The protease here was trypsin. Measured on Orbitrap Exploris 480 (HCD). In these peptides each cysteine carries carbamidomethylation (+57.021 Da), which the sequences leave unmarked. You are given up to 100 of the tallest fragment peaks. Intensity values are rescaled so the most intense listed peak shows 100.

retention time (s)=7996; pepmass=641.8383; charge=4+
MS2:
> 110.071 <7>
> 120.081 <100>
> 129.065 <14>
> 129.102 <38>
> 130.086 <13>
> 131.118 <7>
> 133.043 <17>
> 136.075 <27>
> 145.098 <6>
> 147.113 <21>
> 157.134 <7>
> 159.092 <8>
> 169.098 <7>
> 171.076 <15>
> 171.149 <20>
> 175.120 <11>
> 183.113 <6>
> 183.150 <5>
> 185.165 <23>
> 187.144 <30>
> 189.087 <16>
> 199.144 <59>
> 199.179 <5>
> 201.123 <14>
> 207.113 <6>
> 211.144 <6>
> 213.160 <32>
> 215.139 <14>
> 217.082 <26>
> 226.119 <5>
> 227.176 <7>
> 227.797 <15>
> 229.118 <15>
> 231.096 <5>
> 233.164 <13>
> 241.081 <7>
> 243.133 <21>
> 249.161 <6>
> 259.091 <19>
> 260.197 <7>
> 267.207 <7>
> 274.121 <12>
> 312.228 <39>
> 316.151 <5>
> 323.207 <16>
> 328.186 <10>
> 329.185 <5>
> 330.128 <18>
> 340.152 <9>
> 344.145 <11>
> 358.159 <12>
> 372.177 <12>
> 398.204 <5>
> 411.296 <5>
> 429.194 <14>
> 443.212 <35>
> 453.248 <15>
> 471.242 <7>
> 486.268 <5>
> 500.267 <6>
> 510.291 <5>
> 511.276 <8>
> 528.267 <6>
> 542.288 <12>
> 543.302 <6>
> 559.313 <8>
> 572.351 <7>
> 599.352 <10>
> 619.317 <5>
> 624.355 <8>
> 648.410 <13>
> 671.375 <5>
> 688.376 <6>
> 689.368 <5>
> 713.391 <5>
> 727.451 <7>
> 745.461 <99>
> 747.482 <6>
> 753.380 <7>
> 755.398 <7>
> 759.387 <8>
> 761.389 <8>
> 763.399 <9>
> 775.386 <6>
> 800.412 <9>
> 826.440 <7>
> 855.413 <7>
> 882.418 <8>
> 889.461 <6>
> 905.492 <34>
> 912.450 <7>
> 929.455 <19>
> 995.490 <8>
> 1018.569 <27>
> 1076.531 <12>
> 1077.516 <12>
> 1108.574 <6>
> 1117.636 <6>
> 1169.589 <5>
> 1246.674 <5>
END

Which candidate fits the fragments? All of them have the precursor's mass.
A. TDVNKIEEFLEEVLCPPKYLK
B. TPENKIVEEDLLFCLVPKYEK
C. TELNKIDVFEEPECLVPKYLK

Option A.

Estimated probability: 99%
Fragment matches:
mz,ion
147.113,y1
260.197,y2
648.410,y5
745.461,y6
249.161,y6³⁺
905.492,y7
453.248,y7²⁺
1018.569,y8
1117.636,y9
1246.674,y10
688.376,y11²⁺
217.082,b2
316.151,b3
671.375,b6
800.412,b7
929.455,b8
1076.531,b9
129.102,y1-H2O
130.086,y1-NH3
189.087,a2
323.207,int PPK
340.152,int EEV-H2O
358.159,int EEV
372.177,int IEE
471.242,int LEEV
486.268,int PPKY
599.352,int PPKYL
120.081,Imm-F
133.043,Imm-C(cam)
136.075,Imm-Y